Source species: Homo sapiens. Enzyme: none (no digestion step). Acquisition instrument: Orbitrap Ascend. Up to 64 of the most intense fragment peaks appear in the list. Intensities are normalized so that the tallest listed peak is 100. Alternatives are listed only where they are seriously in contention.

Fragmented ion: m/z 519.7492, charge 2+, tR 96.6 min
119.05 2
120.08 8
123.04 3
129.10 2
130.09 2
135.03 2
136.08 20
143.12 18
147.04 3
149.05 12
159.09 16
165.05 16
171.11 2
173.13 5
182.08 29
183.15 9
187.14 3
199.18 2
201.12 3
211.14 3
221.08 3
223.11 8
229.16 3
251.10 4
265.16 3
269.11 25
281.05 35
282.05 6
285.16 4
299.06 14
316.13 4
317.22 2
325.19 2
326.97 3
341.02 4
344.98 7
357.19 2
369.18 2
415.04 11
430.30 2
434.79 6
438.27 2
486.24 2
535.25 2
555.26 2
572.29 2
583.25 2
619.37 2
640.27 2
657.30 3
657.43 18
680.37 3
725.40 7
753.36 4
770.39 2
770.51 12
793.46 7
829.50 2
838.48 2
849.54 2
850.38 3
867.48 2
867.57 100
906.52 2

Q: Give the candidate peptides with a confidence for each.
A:
* GLWENGLSY (confidence 99%)

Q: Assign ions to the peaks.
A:
Y immonium	136.08
a2	143.12
W immonium	159.09
b2	171.11
y1	182.08
y2-H2O	251.10
y2	269.11
internal NGL	285.16
b3	357.19
b4	486.24
y5-H2O	535.25
b5-NH3	583.25
b6-NH3	640.27
b6	657.30
b7-NH3	753.36
b7	770.39
y7-H2O	850.38
Probably mixed in: AVPLNLIGLK/2 at m/z 519.34, with y3 317.22, y4 430.30, y6 657.43, y7 770.51, y8 867.57